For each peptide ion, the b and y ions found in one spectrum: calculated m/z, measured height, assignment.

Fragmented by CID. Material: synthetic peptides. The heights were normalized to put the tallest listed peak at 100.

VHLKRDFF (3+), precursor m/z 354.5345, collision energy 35
m/z 166.086 (I 10) y1
m/z 175.613 (I 2) b3(2+)
m/z 237.135 (I 17) b2
m/z 313.155 (I 7) y2
m/z 375.224 (I 19) b6(2+)
m/z 413.235 (I 46) y6(2+)
m/z 448.759 (I 11) b7(2+)
m/z 481.764 (I 100) y7(2+)
m/z 712.378 (I 2) y5

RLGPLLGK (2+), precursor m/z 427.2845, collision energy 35
m/z 147.113 (I 11) y1
m/z 204.134 (I 43) y2
m/z 269.179 (I 1) b5(2+)
m/z 270.192 (I 4) b2
m/z 317.218 (I 23) y3
m/z 325.721 (I 2) b6(2+)
m/z 327.214 (I 5) b3
m/z 349.234 (I 2) y7(2+)
m/z 354.232 (I 5) b7(2+)
m/z 527.355 (I 2) y5
m/z 537.351 (I 49) b5
m/z 584.377 (I 5) y6
m/z 650.435 (I 100) b6
m/z 697.461 (I 4) y7
m/z 707.456 (I 53) b7

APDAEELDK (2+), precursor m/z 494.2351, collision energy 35
m/z 169.097 (I 3) b2
m/z 262.140 (I 2) y2
m/z 284.124 (I 5) b3
m/z 355.161 (I 3) b4
m/z 375.224 (I 3) y3
m/z 410.190 (I 2) y7(2+)
m/z 458.717 (I 100) y8(2+)
m/z 504.266 (I 4) y4
m/z 613.246 (I 1) b6
m/z 633.309 (I 8) y5
m/z 704.346 (I 10) y6
m/z 726.330 (I 2) b7
m/z 819.373 (I 29) y7
m/z 841.357 (I 5) b8
m/z 916.426 (I 2) y8

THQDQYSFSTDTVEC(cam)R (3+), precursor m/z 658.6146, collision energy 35
m/z 332.658 (I 12) y5(2+)
m/z 335.150 (I 22) y2
m/z 430.680 (I 6) b7(2+)
m/z 440.695 (I 9) y7(2+)
m/z 464.192 (I 100) y3
m/z 482.199 (I 6) b4
m/z 484.211 (I 12) y8(2+)
m/z 504.215 (I 12) b8(2+)
m/z 547.731 (I 31) b9(2+)
m/z 557.745 (I 12) y9(2+)
m/z 563.261 (I 31) y4
m/z 598.254 (I 12) b10(2+)
m/z 601.261 (I 3) y10(2+)
m/z 610.258 (I 6) b5
m/z 664.308 (I 12) y5
m/z 706.292 (I 56) b12(2+)
m/z 746.822 (I 75) y12(2+)
m/z 755.826 (I 69) b13(2+)
m/z 773.321 (I 16) b6
m/z 779.335 (I 41) y6
m/z 820.347 (I 34) b14(2+)
m/z 860.353 (I 16) b7
m/z 880.383 (I 19) y7
m/z 900.362 (I 12) b15(2+)
m/z 967.415 (I 25) y8
m/z 1007.422 (I 22) b8
m/z 1094.454 (I 9) b9

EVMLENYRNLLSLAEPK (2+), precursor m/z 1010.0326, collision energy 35
m/z 360.159 (I 2) b3
m/z 373.208 (I 2) y3
m/z 444.245 (I 7) y4
m/z 518.250 (I 2) b8(2+)
m/z 557.329 (I 5) y5
m/z 570.840 (I 1) y10(2+)
m/z 575.271 (I 2) b9(2+)
m/z 602.285 (I 2) b5
m/z 631.814 (I 6) b10(2+)
m/z 644.361 (I 14) y6
m/z 652.372 (I 5) y11(2+)
m/z 688.356 (I 6) b11(2+)
m/z 709.394 (I 13) y12(2+)
m/z 716.328 (I 2) b6
m/z 731.872 (I 4) b12(2+)
m/z 757.445 (I 6) y7
m/z 773.915 (I 6) y13(2+)
m/z 788.414 (I 2) b13(2+)
m/z 823.932 (I 4) b14(2+)
m/z 830.457 (I 5) y14(2+)
m/z 870.529 (I 7) y8
m/z 879.392 (I 7) b7
m/z 888.453 (I 4) b15(2+)
m/z 895.977 (I 4) y15(2+)
m/z 936.980 (I 7) b16(2+)
m/z 945.511 (I 13) y16(2+)
m/z 984.572 (I 12) y9
m/z 1035.493 (I 5) b8
m/z 1140.674 (I 4) y10
m/z 1149.536 (I 5) b9
m/z 1262.620 (I 8) b10
m/z 1303.737 (I 7) y11
m/z 1375.704 (I 26) b11
m/z 1417.780 (I 5) y12
m/z 1462.736 (I 12) b12
m/z 1546.822 (I 4) y13
m/z 1575.820 (I 17) b13
m/z 1646.857 (I 20) b14
m/z 1659.906 (I 1) y14
m/z 1775.900 (I 100) b15
m/z 1872.952 (I 1) b16